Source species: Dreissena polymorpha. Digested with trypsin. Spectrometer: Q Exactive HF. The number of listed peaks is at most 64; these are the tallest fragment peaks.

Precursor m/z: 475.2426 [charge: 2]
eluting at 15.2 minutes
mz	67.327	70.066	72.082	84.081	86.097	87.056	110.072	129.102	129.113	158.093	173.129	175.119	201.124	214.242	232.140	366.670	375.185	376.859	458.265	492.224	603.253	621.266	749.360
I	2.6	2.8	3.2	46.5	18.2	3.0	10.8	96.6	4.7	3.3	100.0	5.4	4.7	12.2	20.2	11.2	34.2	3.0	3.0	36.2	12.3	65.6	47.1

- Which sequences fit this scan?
  SIKEMEGR
Match confidence: 99%

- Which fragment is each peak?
  84.081  imm. K-NH3
86.097  imm. L/I
129.113  imm. R
158.093  y(1)-NH3
173.129  a(2)
175.119  y(1)
201.124  b(2)
232.140  y(2)
366.670  y(6)-NH3++
375.185  y(6)++
458.265  b(4)
492.224  y(4)
603.253  y(5)-H2O
621.266  y(5)
749.360  y(6)

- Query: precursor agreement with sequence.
  Calculated m/z 475.2422 implies an error of +0.8 ppm.

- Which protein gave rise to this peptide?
  Uncharacterized protein (DPMN_135574, A0A9D4G184), residues 113 to 120; number of other genes with the same peptide: 1.

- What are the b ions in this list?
  b2 and b4.